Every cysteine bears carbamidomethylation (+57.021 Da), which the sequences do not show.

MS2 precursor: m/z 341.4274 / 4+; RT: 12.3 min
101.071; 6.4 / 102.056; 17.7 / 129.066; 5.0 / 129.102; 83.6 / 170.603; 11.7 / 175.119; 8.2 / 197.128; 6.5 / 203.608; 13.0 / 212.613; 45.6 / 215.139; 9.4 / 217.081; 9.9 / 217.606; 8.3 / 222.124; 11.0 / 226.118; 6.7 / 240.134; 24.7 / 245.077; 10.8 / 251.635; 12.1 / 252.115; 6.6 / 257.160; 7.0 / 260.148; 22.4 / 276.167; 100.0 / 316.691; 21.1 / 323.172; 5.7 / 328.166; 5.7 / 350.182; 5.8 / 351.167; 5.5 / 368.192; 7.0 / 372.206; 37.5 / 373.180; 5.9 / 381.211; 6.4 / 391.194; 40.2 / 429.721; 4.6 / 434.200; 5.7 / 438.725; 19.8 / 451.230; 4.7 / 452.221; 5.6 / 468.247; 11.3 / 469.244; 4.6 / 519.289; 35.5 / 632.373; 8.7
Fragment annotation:
175.119 y(1) +R
276.167 y(2) +T
391.194 y(3) +D
519.289 y(4) +K
260.148 y(4)++
632.373 y(5) +I
316.691 y(5)++
381.211 y(6)++ +E
438.725 y(7)++ +D
373.180 y(3)-H2O
251.635 y(4)-NH3++
372.206 y(6)-H2O++
429.721 y(7)-H2O++
240.134 b(2)-H2O
368.192 b(3)-H2O
469.244 b(4)-H2O
102.056 a(1)
217.081 int TD
245.077 int DE
257.160 int KQ
101.071 Q immonium
Likeliest peptide: EKQTDEIKDTR 99%
Theoretical neutral mass: 1361.6787 Da | Observed mass: 1361.680 Da | Residues the ladder does not order: E1-T4

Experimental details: The biological source of the sample is Homo sapiens. Recorded for this sample: material: breast milk. Digested with trypsin. The fragmentation method was HCD.